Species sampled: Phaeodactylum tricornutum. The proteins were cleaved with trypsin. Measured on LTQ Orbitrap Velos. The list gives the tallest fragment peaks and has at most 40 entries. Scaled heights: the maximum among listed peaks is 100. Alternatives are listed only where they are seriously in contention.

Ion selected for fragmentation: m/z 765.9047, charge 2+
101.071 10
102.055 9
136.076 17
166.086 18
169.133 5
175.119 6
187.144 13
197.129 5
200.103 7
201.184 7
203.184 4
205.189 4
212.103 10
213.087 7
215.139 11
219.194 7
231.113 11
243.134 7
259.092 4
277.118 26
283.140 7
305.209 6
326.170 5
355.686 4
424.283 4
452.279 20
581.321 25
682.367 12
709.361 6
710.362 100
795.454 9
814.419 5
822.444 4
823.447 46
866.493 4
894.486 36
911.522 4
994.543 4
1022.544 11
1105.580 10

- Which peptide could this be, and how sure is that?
  (+304.21)-FEEIAQTLEF (prob. 99%)

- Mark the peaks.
  b_3+ = 710.362, b_4+ = 823.447, b_5+ = 894.486, y_2-H2O+ = 277.118, b_2+ = 581.321, b_1+ = 452.279, y_1+ = 166.086, TL-CO internal = 187.144, a_3+ = 682.367, TL internal = 215.139, b_6+ = 1022.544, b_7-H2O+ = 1105.580, immonium Q = 101.071, immonium E = 102.055, a_4+ = 795.454, EI internal = 243.134, AQ internal = 200.103, intact tag = 305.209, TL-H2O internal = 197.129, EE internal = 259.092, a_1+ = 424.283, a_6+ = 994.543, a_5+ = 866.493

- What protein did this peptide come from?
  Uncharacterized protein (PTTT1_LOCUS44190, A0A8J9XB89), residues 400 to 409.

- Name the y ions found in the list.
  y1.

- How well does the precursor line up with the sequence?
  The computed m/z is 765.9033; the error is therefore +1.8 ppm.